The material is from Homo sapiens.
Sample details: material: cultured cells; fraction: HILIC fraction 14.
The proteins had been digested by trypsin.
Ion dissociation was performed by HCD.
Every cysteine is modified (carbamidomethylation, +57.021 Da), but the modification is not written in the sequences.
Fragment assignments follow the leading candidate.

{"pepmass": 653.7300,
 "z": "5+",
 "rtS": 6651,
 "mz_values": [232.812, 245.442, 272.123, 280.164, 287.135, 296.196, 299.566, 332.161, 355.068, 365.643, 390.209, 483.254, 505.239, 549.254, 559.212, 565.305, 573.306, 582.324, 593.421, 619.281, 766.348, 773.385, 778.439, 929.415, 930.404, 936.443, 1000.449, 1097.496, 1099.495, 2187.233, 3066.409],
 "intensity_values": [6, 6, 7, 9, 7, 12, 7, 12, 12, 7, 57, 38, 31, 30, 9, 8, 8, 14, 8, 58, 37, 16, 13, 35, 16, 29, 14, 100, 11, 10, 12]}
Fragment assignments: [(390.21, "y_3 +SQR"), (505.24, "y_4 +D"), (619.28, "y_5 +N"), (766.35, "y_6 +F"), (929.42, "y_7 +Y"), (1000.45, "y_8 +A"), (1097.50, "y_9 +P"), (549.25, "y_9^2"), (272.12, "int AEA"), (332.16, "int PAY")]
Putative peptide: MKETAEAYLGQ(deam)PVKHAVITVPAYFNDSQR
Posterior probability: 55%
Alternative assignments: MKETAEAYLGQPVKHAVITVPAYFNDSQR picked at isotope +1, probability 35%
Species: Homo sapiens; Observed mass: 3263.614 Da